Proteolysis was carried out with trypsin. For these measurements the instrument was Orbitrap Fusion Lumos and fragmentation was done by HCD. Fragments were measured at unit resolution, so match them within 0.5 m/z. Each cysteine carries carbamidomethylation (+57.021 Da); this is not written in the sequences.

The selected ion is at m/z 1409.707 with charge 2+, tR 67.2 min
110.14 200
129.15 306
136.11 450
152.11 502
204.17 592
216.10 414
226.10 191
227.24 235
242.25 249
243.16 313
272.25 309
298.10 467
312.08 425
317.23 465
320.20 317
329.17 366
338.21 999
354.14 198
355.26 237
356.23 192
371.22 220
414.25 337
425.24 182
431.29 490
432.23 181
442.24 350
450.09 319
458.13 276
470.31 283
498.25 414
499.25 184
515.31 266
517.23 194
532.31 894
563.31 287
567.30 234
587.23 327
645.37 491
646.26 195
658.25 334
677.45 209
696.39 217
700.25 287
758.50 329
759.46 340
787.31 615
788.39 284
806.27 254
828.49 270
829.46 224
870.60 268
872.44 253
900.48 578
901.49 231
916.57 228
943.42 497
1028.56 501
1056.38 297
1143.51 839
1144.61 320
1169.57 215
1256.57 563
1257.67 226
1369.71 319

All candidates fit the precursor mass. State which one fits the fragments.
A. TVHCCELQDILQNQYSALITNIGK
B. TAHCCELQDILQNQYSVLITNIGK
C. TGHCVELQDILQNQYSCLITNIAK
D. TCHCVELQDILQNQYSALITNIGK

A

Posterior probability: 0.90
Annotation: 110.14 (Imm-H), 129.15 (y1-H2O), 136.11 (Imm-Y), 204.17 (y2), 317.23 (y3), 320.20 (b3-H2O), 338.21 (b3), 431.29 (y4), 432.23 (y4 isotope), 470.31 (a4), 498.25 (b4), 499.25 (b4 isotope), 515.31 (y5-NH3), 532.31 (y5), 645.37 (y6), 646.26 (y6 isotope), 658.25 (b5), 758.50 (y7), 787.31 (b6), 788.39 (b6 isotope), 870.60 (b14^2+), 872.44 (a7), 900.48 (b7), 901.49 (b7 isotope), 916.57 (y9), 1028.56 (b8), 1143.51 (b9), 1144.61 (b9 isotope), 1256.57 (b10), 1257.67 (b10 isotope), 1369.71 (b11)